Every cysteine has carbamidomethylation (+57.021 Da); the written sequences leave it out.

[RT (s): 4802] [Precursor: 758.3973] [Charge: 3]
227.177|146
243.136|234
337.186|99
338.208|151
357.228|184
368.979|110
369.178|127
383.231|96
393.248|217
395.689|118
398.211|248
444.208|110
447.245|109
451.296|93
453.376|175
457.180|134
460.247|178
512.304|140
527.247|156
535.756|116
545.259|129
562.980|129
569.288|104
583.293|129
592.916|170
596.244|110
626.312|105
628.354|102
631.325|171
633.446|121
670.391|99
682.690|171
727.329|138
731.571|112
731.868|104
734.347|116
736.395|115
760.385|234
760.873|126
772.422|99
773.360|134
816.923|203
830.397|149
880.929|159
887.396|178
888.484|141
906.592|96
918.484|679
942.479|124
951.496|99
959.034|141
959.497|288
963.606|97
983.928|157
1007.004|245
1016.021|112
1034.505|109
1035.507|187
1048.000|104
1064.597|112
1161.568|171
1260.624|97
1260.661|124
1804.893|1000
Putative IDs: {"EILLGDLGTTVQDPYQHFVK": "high"}
Modified residues: none | Formula: C104H161N25O32 | Mass error: -1.7 ppm | Intensity explained: 35% | Measured neutral mass: 2272.170 Da | Order not shown by the fragments: E1-I2, G5-D6, Q12-D13, P14-H17, F18-K20
Annotated peaks: 1804.89 (y16+) | 918.48 (y7+) | 959.50 (y17++) | 243.14 (b2+) | 760.39 (y13++) | 393.25 (y3+) | 816.92 (y14++) | 1161.57 (y9+) | 338.21 (b3-H2O+) | 1016.02 (y18++) | 444.21 (internal TVQD) | 731.87 (y12++) | 1260.62 (y10+) | 451.30 (b4-H2O+)

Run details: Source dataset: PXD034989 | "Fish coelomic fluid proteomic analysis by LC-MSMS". The peptides result from digestion with trypsin. Source instrument: timsTOF Pro.